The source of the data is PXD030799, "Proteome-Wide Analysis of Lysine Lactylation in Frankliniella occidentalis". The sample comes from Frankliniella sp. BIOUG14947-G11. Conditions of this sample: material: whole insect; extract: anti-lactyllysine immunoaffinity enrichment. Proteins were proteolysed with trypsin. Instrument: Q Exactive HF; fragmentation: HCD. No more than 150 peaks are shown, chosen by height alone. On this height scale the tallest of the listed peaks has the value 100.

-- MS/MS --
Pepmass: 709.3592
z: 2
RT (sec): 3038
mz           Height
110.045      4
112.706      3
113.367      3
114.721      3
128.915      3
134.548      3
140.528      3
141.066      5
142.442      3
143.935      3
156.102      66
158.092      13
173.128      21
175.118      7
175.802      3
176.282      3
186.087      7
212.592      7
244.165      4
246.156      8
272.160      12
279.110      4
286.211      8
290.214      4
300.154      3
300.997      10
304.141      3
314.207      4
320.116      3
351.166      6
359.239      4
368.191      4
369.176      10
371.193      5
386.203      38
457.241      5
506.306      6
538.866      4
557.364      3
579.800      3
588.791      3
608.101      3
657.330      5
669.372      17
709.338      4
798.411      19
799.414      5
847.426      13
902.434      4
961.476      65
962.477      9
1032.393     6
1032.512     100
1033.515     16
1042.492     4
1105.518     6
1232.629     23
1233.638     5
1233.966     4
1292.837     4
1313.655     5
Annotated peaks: y1+ +R = 175.118 | y2+ +A = 246.156 | y3+ +I = 359.239 | y4+ +F = 506.306 | y5+ +Y = 669.372 | y6+ +E = 798.411 | y7+ +Y = 961.476 | y8+ +A = 1032.512 | y9+ +K(lac) = 1232.629 | b2+ +NA = 186.087 | b3+ +K(lac) = 386.203 | b4+ +A = 457.241 | b3-H2O+ = 368.191 | b3-NH3+ = 369.176 | a2+ = 158.092 | AK(lac)-CO internal = 244.165 | AK(lac) internal = 272.160 | y6+ isotope = 799.414 | y7+ isotope = 962.477 | y8+ isotope = 1033.515 | y9+ isotope = 1233.638
Proposed peptide: NAK(lac)AYEYFIAR
ID confidence: probable, 90%
Monoisotopic mass: 1416.7038 Da
Mass error: +0.1 ppm
Backbone bonds with an ion: 9 of 10
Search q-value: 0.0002
Protein match: Allergen Cr-PI-like (LOC113208947, A0A6J1SMP2)
Position in protein: 236-246
Neutral mass: 1416.704 Da
Stretches of unproven order: N1-A2